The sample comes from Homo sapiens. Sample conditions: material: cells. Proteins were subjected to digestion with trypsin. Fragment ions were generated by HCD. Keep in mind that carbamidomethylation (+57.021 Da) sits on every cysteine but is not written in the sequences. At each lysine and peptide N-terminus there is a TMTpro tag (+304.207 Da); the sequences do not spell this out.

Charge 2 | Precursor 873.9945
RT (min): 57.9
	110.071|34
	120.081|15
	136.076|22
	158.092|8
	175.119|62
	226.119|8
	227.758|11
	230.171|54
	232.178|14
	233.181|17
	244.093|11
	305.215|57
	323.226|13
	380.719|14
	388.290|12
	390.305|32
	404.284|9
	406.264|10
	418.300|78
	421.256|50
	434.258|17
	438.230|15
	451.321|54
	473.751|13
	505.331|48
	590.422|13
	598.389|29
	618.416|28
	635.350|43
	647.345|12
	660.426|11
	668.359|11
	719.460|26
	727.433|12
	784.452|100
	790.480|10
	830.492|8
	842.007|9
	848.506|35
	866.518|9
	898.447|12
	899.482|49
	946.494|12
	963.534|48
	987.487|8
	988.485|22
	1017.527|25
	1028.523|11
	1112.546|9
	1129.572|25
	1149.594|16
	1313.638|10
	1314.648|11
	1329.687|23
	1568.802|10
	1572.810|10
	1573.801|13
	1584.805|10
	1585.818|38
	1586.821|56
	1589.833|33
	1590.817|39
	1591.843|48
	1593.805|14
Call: LSITEN(deam)GEFK (prob. 99%)
Backbone bonds with an ion: 9 of 9 | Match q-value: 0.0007 | From protein: Ras GTPase-activating protein nGAP (RASAL2, Q9UJF2) | Protein positions: 1126-1135 | Species: Homo sapiens | Observed mass: 1745.974 Da
Peak assignments:
120.081: F immonium
305.215: tag ion
390.305: a1
418.300: b1
451.321: y1
505.331: b2
590.422: a3
598.389: y2
618.416: b3
719.460: b4
727.433: y3
784.452: y4
830.492: b5-H2O
848.506: b5
899.482: y5
963.534: b6
1028.523: y6
1112.546: y7-NH3
1129.572: y7
1149.594: b8
1329.687: y9